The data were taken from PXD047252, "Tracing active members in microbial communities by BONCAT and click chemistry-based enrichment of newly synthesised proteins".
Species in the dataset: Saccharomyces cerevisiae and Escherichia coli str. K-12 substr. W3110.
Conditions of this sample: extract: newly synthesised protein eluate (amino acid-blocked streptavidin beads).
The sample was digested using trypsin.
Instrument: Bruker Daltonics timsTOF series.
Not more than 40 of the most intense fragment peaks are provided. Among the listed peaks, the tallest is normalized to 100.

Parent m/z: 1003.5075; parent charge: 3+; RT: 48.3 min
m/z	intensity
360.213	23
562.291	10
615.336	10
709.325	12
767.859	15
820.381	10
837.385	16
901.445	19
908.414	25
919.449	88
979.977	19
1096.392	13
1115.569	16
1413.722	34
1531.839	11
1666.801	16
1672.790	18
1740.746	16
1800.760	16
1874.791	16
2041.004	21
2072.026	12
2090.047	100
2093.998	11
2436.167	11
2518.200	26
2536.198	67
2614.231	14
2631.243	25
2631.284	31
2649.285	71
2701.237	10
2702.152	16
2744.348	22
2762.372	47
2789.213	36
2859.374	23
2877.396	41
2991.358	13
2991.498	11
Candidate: LATEFSGNVPVLNAGDGSNQHPTQTLLDL (prob. 0.90)
Modifications: none
Monoisotopic mass: 3007.4887 Da
Mass error: +4.0 ppm
Bond coverage: 10 of 28
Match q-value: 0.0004
Source protein: Aspartate carbamoyltransferase catalytic subunit (pyrB, P0A788)
Location: 115-143
Species: Escherichia coli
Precursor neutral mass: 3007.501 Da
Termini: one end was not made by the enzyme
Ions assigned: 360.213 is y(3); 562.291 is b(5); 820.381 is b(8); 901.445 is b(9)-H2O; 919.449 is b(9); 1115.569 is b(11); 1413.722 is b(14); 1666.801 is y(16); 2072.026 is y(20)-H2O; 2090.047 is y(20); 2518.200 is b(25)-H2O; 2536.198 is b(25); 2631.284 is b(26)-H2O; 2649.285 is b(26); 2744.348 is b(27)-H2O; 2762.372 is b(27); 2859.374 is b(28)-H2O; 2877.396 is b(28)